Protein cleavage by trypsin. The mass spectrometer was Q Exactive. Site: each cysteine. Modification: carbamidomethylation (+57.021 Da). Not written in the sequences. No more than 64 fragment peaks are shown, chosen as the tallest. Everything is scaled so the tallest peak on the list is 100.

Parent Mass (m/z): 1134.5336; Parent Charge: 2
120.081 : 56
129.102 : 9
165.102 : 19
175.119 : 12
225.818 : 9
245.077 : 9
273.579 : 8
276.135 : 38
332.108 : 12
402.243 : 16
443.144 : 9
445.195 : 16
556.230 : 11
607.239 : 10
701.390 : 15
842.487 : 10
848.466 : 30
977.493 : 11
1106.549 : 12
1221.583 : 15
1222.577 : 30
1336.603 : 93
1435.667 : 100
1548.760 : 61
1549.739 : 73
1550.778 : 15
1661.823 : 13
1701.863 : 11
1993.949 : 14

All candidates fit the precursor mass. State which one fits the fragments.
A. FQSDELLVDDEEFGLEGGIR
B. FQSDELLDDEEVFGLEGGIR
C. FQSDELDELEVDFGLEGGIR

The answer is A. Matched b and y ions by option: 13 for A, 9 for B and 8 for C.

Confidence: 99%
What each peak is: 175.119 = y1; 402.243 = y4; 701.390 = y7; 848.466 = y8; 977.493 = y9; 1106.549 = y10; 1221.583 = y11; 1336.603 = y12; 1435.667 = y13; 1548.760 = y14; 1661.823 = y15; 276.135 = b2; 607.239 = b5; 245.077 = int. DE; 332.108 = int. SDE; 445.195 = int. SDEL; 120.081 = immonium F